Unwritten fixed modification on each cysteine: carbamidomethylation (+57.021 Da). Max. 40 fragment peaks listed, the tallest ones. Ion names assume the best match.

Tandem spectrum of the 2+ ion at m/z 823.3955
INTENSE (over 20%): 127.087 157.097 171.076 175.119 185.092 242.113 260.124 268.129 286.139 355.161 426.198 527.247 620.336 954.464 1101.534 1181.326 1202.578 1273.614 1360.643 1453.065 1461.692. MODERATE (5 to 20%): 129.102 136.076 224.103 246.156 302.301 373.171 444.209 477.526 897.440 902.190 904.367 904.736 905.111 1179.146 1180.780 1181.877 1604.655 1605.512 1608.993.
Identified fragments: 175.119 y1, 620.336 y6, 897.440 y8, 954.464 y9, 1101.534 y10, 1202.578 y11, 1273.614 y12, 1360.643 y13, 1461.692 y14, 185.092 b2, 286.139 b3, 373.171 b4, 444.209 b5, 268.129 b3-H2O, 355.161 b4-H2O, 426.198 b5-H2O, 527.247 b6-H2O, 157.097 a2, 242.113 internal TSA-H2O, 260.124 internal TSA, 136.076 imm(Y)
Candidate: SPTSATFGNYGSTSIR
Estimated confidence: 99%
Explained intensity: 70%
Cleavages seen: 9 of 15
Protein's organism: Phaffia rhodozyma
Measured neutral mass: 1644.776 Da
Stretches of unproven order: S1-P2, N9-Y10, G11-I15

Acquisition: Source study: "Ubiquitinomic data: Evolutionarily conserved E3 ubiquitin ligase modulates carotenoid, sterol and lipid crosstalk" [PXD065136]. The sample originates from Phaffia rhodozyma. The study asks how the E3 ubiquitin ligase PTR1 regulates carotenoid, sterol and lipid metabolism in the astaxanthin-producing yeast Xanthophyllomyces dendrorhous. Ubiquitinated peptides from wild-type strain CBS 6938 cells were compared with those from a PTR1-disrupted mutant. Conditions of this sample: strain: CBS 6938; material: cells; time: 12 h culture; extract: K-ε-GG ubiquitin remnant peptide enrichment. Digestion: trypsin. Fragmentation by HCD; spectra measured on Q Exactive HF-X.